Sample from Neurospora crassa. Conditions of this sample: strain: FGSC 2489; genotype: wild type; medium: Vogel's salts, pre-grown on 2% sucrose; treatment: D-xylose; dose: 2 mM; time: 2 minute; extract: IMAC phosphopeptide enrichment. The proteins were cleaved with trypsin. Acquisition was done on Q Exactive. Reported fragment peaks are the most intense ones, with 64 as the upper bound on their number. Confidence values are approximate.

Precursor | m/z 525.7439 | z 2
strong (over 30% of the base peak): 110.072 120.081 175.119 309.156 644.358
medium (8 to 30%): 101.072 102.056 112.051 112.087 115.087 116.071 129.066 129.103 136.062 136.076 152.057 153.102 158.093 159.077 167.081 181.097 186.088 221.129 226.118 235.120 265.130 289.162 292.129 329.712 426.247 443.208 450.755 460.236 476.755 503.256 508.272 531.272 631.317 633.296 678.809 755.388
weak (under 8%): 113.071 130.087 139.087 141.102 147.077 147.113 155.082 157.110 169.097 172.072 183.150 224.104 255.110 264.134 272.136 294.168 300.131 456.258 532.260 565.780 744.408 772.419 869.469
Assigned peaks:
* 101.072 = Q immonium
* 112.087 = R-NH3 immonium
* 157.110 = y1-H2O
* 158.093 = y1-NH3
* 175.119 = y1
* 181.097 = b2-H3PO4
* 309.156 = b3-H3PO4
* 443.208 = y4-NH3
* 460.236 = y4
* 476.755 = prec-H3PO4^2
* 531.272 = y5
* 644.358 = y6
* 755.388 = y7-NH3
* 772.419 = y7
* 869.469 = y8
Best candidate: T[Phospho]PQLAPMGR
Reliability: 0.99
Runners-up: n/a
PTMs: phosphorylation on T1
Chemical formula: C41H72N13O15PS
Bonds covered: 6 of 8
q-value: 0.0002
Taxon: Neurospora crassa
Precursor neutral mass: 1049.473 Da
Residues whose order the peaks leave open: P6-G8